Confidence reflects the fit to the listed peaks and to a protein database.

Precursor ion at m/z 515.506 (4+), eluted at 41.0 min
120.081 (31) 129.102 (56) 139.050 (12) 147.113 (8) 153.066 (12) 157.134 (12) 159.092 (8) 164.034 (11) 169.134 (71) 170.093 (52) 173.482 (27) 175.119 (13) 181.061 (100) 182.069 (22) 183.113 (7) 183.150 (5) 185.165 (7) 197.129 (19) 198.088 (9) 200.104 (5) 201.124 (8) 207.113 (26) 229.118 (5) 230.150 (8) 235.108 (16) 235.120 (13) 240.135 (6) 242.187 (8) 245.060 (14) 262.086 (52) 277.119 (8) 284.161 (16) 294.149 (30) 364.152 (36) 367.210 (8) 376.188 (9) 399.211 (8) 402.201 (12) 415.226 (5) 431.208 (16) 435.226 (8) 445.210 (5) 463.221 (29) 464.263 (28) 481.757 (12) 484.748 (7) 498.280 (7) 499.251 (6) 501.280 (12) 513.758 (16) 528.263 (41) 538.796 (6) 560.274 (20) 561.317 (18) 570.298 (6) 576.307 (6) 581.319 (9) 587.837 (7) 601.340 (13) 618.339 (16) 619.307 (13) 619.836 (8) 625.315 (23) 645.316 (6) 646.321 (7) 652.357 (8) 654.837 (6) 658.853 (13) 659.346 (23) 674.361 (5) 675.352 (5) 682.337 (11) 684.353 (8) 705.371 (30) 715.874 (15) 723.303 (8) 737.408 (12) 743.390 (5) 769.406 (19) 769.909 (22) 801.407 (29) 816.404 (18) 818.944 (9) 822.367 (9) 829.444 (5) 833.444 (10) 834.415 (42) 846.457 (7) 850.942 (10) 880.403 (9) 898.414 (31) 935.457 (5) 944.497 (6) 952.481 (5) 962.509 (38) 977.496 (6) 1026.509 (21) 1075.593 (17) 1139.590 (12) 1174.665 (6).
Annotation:
y1-18 129.102
b2 262.086
y8-64 834.415
y4 528.263
y9-64 962.509
SFE internal 364.152
Imm-F 120.081
y8 898.414
y7-64 705.371
y2 294.149
y14^2 801.407
VSFE internal 463.221
y4-64 464.263
PVSFEV internal 659.346
y5 625.315
y14-64^2 iso1 769.909
y9 1026.509
PVSFE internal 560.274
y14-64^2 769.406
y5-64 561.317
y10-64 1075.593
y6-64 618.339
y3 431.208
PVS internal 284.161
y9^2 513.758
b2-17 245.060
KESG internal 402.201
y9-64^2 481.757
y10 1139.590
y6 682.337
y15^2 850.942
y8-18 880.403
b2-64 198.088
FEV internal 376.188
y15-64^2 818.944
y12-64^2 652.357
y11^2 619.836
y2-64 230.150
y12^2 684.353
y3-64 367.210
y1 147.113
y2-17 277.119
y11-64^2 587.837
y11-64 1174.665
y10^2 570.298
y12-18^2 675.352
Best match: NM(+15.99)PVSFEVIKESGPPHM(+15.99)K, probability 0.99
Formula: C90H143N23O28S2; Share of listed intensity explained: 55%; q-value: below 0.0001

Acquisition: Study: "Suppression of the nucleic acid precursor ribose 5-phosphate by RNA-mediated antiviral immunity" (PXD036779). Organism(s): Homo sapiens. The study asks how the antiviral kinase PKR changes host glucose metabolism, and proposes that it phosphorylates and inhibits ribose 5-phosphate isomerase A (RPIA). In this proteomics part, split-Venus-tagged RPIA was co-expressed in PKR-suppressed HEK293 cells with either wild-type PKR or kinase-dead PKR (K296R). Complexes were captured by GFP-Trap to map phosphorylated residues. Recorded for this sample: strain: HEK293 (PKR suppressed); material: cells; time: 48 h after transfection; extract: GFP-Trap pull-down, tryptic digest. The protease used was trypsin. Instrument used: Orbitrap Fusion.